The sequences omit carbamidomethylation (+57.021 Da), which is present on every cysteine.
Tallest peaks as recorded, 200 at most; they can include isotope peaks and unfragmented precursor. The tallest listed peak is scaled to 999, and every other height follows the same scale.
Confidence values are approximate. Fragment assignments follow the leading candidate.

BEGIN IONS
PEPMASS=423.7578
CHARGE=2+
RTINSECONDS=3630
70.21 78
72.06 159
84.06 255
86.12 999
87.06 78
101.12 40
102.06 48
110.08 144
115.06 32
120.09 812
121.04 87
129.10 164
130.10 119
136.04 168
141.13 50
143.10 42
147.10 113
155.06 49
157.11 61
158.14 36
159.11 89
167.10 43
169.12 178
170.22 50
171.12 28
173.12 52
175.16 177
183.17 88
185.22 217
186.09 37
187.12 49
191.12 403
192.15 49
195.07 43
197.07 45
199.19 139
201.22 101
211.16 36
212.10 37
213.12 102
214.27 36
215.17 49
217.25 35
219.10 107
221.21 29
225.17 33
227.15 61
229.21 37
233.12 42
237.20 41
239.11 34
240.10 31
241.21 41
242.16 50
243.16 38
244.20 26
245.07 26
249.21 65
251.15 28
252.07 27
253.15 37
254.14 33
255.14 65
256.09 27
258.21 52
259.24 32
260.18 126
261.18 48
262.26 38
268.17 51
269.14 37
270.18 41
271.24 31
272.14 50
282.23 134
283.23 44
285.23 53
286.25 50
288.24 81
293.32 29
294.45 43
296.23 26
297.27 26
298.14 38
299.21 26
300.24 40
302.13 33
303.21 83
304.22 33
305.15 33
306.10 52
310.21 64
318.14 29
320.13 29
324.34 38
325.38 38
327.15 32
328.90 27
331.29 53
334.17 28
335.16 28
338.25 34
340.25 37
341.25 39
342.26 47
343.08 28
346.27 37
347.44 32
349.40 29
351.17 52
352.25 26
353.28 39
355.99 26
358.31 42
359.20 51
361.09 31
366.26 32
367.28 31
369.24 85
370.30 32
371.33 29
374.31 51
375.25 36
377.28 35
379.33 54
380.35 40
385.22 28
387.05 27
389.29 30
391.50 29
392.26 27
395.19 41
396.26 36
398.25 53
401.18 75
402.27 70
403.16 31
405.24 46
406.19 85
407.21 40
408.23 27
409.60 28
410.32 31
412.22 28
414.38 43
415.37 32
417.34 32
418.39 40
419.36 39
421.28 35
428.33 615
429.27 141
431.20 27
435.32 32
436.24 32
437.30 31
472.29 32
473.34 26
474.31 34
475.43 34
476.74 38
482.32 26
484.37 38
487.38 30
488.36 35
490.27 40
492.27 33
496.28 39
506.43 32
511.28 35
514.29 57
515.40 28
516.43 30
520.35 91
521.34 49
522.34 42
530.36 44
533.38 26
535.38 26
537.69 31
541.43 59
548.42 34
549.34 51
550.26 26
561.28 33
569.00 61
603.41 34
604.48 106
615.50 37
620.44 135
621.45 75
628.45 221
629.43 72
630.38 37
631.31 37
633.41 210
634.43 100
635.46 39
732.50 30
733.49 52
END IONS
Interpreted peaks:
ion	m/z
y1+	147.10
y2+	260.18
y4+	428.33
y6+	628.45
b2+	219.10
b3+	306.10
y1-H2O+	129.10
a2+	191.12
imm L/I	86.12
imm F	120.09
y4+ isotope	429.27
y6+ isotope	629.43
Putative peptide: AFSIPALK 99%
PTMs: none
Chemical formula: C41H67N9O10
Calculated monoisotopic mass: 845.5011 Da
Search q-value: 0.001
Species: Toxoplasma gondii
Precursor neutral mass: 845.501 Da
Order taken from the database: A1-F2, P5-A6

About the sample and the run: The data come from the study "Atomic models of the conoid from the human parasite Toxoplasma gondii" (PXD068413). Origin (species): Toxoplasma gondii. Enzyme: trypsin. The spectra were recorded on Orbitrap Eclipse. Low-resolution MS/MS; allow 0.5 m/z on fragment masses.